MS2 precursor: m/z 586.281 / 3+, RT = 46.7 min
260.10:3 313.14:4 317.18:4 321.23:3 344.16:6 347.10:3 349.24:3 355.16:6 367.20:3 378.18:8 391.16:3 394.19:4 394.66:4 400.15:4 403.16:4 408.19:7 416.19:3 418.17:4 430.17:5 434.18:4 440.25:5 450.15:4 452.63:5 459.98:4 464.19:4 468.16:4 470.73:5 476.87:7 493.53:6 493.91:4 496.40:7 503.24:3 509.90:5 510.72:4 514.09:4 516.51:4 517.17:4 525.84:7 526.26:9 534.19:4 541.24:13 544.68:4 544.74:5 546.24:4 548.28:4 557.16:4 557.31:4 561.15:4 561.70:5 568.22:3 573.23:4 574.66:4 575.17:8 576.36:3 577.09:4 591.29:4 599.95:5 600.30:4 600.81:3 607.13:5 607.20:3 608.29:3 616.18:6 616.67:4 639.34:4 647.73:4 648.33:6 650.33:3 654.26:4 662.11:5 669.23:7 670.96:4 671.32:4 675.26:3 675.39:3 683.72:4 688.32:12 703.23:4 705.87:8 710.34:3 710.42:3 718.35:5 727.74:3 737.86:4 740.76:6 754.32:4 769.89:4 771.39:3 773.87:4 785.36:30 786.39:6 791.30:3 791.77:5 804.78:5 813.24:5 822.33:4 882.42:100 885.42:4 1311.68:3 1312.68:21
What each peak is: 378.18 y3 +AC(cam)K; 541.24 y4 +Y; 688.32 y5 +F; 785.36 y6 +P; 882.42 y7 +P; 1311.68 y11; 705.87 y12^2 +V; 347.10 b3 +GEC(cam); 591.29 y10-17^2; 526.26 b10-18^2; 600.30 b11-17^2; 408.19 internal PFY
Top hit: GEC(cam)VLTSKPPFYAC(cam)K, confident
Mods: carbamidomethylation on C3 and carbamidomethylation on C14; Chemical formula: C78H121N19O23S2; Theoretical neutral mass: 1755.8324 Da; Intensity explained: 34%; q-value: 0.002; Measured neutral mass: 1755.821 Da; Order taken from the database: G1-C3, L5-K8, A13-K15

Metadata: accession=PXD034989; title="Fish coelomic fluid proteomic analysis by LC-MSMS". Protease: trypsin. Mass spectrometer used: timsTOF Pro.